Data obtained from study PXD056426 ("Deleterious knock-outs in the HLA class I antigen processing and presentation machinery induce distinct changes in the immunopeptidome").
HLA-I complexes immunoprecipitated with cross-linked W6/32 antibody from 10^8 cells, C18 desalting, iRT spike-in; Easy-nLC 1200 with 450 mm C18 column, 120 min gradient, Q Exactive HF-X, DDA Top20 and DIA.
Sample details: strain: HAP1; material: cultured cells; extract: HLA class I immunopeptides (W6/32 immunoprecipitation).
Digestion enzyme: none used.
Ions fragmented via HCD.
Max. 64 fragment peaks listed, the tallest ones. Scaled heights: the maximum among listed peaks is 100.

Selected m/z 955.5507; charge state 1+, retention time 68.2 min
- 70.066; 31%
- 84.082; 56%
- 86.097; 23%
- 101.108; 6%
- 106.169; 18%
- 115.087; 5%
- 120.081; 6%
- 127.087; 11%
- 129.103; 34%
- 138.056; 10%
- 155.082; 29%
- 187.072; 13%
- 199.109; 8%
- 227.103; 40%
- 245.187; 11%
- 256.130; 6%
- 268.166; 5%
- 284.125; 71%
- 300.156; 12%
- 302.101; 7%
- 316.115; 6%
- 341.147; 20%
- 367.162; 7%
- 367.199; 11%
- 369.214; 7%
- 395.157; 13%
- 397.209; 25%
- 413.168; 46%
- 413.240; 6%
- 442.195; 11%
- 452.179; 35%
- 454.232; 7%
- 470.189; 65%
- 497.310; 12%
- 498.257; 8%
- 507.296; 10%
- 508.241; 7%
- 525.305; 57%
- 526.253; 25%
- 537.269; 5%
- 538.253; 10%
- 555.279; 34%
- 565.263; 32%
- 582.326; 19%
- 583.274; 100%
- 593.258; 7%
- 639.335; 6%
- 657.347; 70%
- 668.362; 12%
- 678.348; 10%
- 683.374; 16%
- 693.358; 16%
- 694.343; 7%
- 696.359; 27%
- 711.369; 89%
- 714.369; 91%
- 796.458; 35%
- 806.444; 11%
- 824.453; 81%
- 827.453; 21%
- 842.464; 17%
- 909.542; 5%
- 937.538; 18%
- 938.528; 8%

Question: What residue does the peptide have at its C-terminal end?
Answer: Leucine or isoleucine, i.e. L/I.

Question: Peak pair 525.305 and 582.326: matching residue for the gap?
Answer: The interval measures 57.021 and matches glycine (G), residue mass 57.021.

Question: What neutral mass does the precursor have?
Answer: Taking the proton mass 1.00728 off the m/z and then multiplying by 1 gives 954.543 Da.

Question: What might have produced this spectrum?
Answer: KLGPEGELL [0.99]

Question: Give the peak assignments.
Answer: 70.066 Imm-P | 84.082 Imm-K-NH3 | 86.097 Imm-L/I | 101.108 a1 | 245.187 y2 | 268.166 LGP internal | 284.125 GPE internal | 300.156 GEL internal | 316.115 EGE internal | 341.147 GPEG internal | 397.209 LGPE internal | 413.168 PEGE internal | 413.240 y4-H2O | 497.310 a5 | 507.296 b5-H2O | 525.305 b5 | 526.253 PEGEL internal | 582.326 b6 | 639.335 y6-H2O | 657.347 y6 | 683.374 a7 | 693.358 b7-H2O | 694.343 b7-NH3 | 696.359 y7-H2O | 711.369 b7 | 714.369 y7 | 796.458 a8 | 806.444 b8-H2O | 824.453 b8 | 827.453 y8 | 937.538 prec-H2O | 938.528 prec-NH3

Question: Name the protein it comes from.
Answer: Neutral amino acid transporter B(0) (SLC1A5, Q15758), residues 247 to 255.